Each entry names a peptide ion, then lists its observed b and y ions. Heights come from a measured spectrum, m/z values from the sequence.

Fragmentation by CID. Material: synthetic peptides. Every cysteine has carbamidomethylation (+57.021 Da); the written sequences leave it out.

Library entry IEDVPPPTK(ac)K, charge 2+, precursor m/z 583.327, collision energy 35
(243.134 6%) <b_2>
(355.216 3%) <y_6^2+>
(358.161 15%) <b_3>
(457.229 41%) <b_4>
(526.785 1%) <y_9^2+>
(554.282 3%) <b_5>
(612.372 5%) <y_5>
(709.424 100%) <y_6>
(808.493 3%) <y_7>
(923.520 11%) <y_8>
(1019.541 1%) <b_9>

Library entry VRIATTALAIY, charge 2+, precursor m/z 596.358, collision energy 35
(182.081 5%) <y_1>
(256.177 2%) <b_2>
(295.165 9%) <y_2>
(366.202 3%) <y_3>
(369.261 1%) <b_3>
(413.761 7%) <b_8^2+>
(440.298 8%) <b_4>
(449.279 43%) <b_9^2+>
(479.286 2%) <y_4>
(505.821 100%) <b_10^2+>
(541.346 2%) <b_5>
(550.324 3%) <y_5>
(642.393 1%) <b_6>
(713.430 3%) <b_7>
(826.515 11%) <b_8>
(897.552 56%) <b_9>
(936.540 3%) <y_9>
(1010.636 16%) <b_10>

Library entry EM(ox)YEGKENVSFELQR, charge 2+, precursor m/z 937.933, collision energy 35
(416.262 23%) <y_3>
(545.304 27%) <y_4>
(625.330 8%) <y_10^2+>
(626.213 4%) <b_5>
(653.841 15%) <y_11^2+>
(692.373 27%) <y_5>
(718.362 8%) <y_12^2+>
(754.308 4%) <b_6>
(779.405 100%) <y_6>
(799.894 38%) <y_13^2+>
(850.877 8%) <b_14^2+>
(873.412 27%) <y_14^2+>
(878.473 27%) <y_7>
(883.350 12%) <b_7>
(992.516 46%) <y_8>
(997.393 8%) <b_8>
(1096.462 8%) <b_9>
(1121.559 65%) <y_9>
(1183.494 4%) <b_10>
(1249.654 12%) <y_10>
(1306.675 46%) <y_11>
(1435.718 8%) <y_12>
(1459.605 8%) <b_12>

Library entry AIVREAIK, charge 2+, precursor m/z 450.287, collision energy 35
(185.128 22%) <b_2>
(284.197 7%) <b_3>
(285.174 2%) <b_5^2+>
(308.692 4%) <y_5^2+>
(358.227 100%) <y_6^2+>
(414.769 13%) <y_7^2+>
(440.298 2%) <b_4>
(569.341 1%) <b_5>
(616.378 43%) <y_5>
(715.446 57%) <y_6>

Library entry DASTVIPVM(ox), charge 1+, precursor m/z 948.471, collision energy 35
(362.174 100%) <y_3>
(474.219 5%) <b_5>
(475.258 18%) <y_4>
(587.304 17%) <b_6>
(675.375 1%) <y_6>
(684.356 1%) <b_7>
(762.407 2%) <y_7>
(783.425 10%) <b_8>

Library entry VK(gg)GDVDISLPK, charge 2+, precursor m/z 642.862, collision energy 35
(244.166 16%) <y_2>
(342.214 11%) <b_2>
(357.250 3%) <y_3>
(399.235 2%) <b_3>
(444.282 8%) <y_4>
(514.262 18%) <b_4>
(521.282 3%) <b_9^2+>
(557.366 19%) <y_5>
(569.809 1%) <b_10^2+>
(593.327 35%) <y_10^2+>
(613.330 5%) <b_5>
(672.393 6%) <y_6>
(728.357 10%) <b_6>
(771.461 17%) <y_7>
(841.441 6%) <b_7>
(886.488 6%) <y_8>
(928.473 4%) <b_8>
(943.509 100%) <y_9>
(1041.557 27%) <b_9>

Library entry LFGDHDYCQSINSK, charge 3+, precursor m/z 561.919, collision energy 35
(234.145 2%) <y_2>
(261.160 7%) <b_2>
(348.188 2%) <y_3>
(418.700 3%) <y_7^2+>
(433.208 3%) <b_4>
(461.272 12%) <y_4>
(504.698 6%) <b_8^2+>
(548.304 14%) <y_5>
(612.243 4%) <b_10^2+>
(626.275 2%) <y_10^2+>
(676.362 9%) <y_6>
(685.294 1%) <b_6>
(712.299 100%) <y_12^2+>
(785.833 28%) <y_13^2+>
(836.393 2%) <y_7>
(848.357 2%) <b_7>
(1008.388 1%) <b_8>

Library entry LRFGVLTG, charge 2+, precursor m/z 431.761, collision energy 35
(177.087 26%) <y_2>
(270.192 9%) <b_2>
(290.171 10%) <y_3>
(343.721 2%) <b_6^2+>
(375.219 3%) <y_7^2+>
(394.245 100%) <b_7^2+>
(417.261 2%) <b_3>
(474.282 1%) <b_4>
(573.351 20%) <b_5>
(593.329 11%) <y_6>
(686.435 58%) <b_6>

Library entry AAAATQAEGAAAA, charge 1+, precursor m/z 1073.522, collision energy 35
(585.299 3%) <b_7>
(688.326 1%) <y_8>
(714.342 8%) <b_8>
(771.363 13%) <b_9>
(789.374 3%) <y_9>
(842.400 50%) <b_10>
(860.411 2%) <y_10>
(913.437 78%) <b_11>
(931.448 2%) <y_11>
(984.474 100%) <b_12>

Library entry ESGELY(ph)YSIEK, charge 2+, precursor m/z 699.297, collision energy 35
(217.082 2%) <b_2>
(274.103 2%) <b_3>
(276.155 11%) <y_2>
(389.239 7%) <y_3>
(403.146 3%) <b_4>
(476.271 21%) <y_4>
(498.228 36%) <y_7^2+>
(516.230 5%) <b_5>
(562.749 4%) <y_8^2+>
(591.260 19%) <y_9^2+>
(634.776 9%) <y_10^2+>
(639.335 86%) <y_5>
(759.260 8%) <b_6>
(882.365 100%) <y_6>
(922.323 3%) <b_7>
(995.449 63%) <y_7>
(1009.355 2%) <b_8>
(1122.439 3%) <b_9>
(1181.513 8%) <y_9>
(1251.482 5%) <b_10>
(1268.545 6%) <y_10>

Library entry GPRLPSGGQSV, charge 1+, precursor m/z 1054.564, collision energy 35
(311.183 12%) <b_3>
(424.267 15%) <b_4>
(631.305 92%) <y_7>
(665.373 8%) <b_7>
(722.394 12%) <b_8>
(744.389 42%) <y_8>
(850.453 15%) <b_9>
(900.490 100%) <y_9>
(937.485 38%) <b_10>
(997.543 12%) <y_10>

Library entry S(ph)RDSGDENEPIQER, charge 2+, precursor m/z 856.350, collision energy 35
(304.162 3%) <y_2>
(324.107 3%) <b_2>
(414.132 2%) <b_7^2+>
(432.220 6%) <y_3>
(439.134 4%) <b_3>
(507.746 1%) <y_8^2+>
(526.166 2%) <b_4>
(545.304 2%) <y_4>
(565.260 2%) <y_9^2+>
(583.187 1%) <b_5>
(637.286 1%) <y_11^2+>
(640.743 3%) <b_11^2+>
(642.357 67%) <y_5>
(694.800 4%) <y_12^2+>
(698.214 38%) <b_6>
(704.772 2%) <b_12^2+>
(769.294 2%) <b_13^2+>
(771.400 7%) <y_6>
(772.850 73%) <y_13^2+>
(827.257 8%) <b_7>
(885.442 16%) <y_7>
(941.300 2%) <b_8>
(1014.485 100%) <y_8>
(1070.342 24%) <b_9>
(1129.512 3%) <y_9>
(1186.533 5%) <y_10>
(1273.566 31%) <y_11>
(1280.479 5%) <b_11>
(1388.592 10%) <y_12>
(1408.538 2%) <b_12>
(1537.580 8%) <b_13>

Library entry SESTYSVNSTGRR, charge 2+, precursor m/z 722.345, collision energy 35
(217.082 3%) <b_2>
(304.114 2%) <b_3>
(388.242 2%) <y_3>
(395.220 1%) <y_7^2+>
(438.736 3%) <y_8^2+>
(489.289 2%) <y_4>
(520.268 7%) <y_9^2+>
(568.225 1%) <b_5>
(570.791 6%) <y_10^2+>
(576.321 3%) <y_5>
(614.307 100%) <y_11^2+>
(655.257 2%) <b_6>
(678.829 2%) <y_12^2+>
(690.364 7%) <y_6>
(754.325 1%) <b_7>
(789.433 2%) <y_7>
(876.465 4%) <y_8>
(1039.528 1%) <y_9>
(1269.571 14%) <b_12>